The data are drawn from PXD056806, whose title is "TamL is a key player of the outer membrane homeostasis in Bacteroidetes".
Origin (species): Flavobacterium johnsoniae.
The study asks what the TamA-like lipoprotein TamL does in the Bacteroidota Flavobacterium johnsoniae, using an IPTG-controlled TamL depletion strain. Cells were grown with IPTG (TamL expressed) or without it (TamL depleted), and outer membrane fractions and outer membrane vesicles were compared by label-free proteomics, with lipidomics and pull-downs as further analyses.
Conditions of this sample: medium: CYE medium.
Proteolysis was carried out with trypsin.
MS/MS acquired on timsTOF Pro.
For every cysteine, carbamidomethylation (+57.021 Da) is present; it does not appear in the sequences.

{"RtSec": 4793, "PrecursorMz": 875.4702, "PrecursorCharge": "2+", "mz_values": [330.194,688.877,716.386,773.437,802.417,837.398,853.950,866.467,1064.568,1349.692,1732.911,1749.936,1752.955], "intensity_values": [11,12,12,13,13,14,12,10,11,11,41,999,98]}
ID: TSLVEGVENILNLQAK + a sodium ion in place of a proton (+21.982 Da) (site open) - 0.40
Neutral mass: 1748.926 Da
Marked peaks: 1749.936: parent | 837.398: b8 | 716.386: y13-NH3^2 | 1064.568: y9 | 1349.692: y12 | 866.467: parent-H2O^2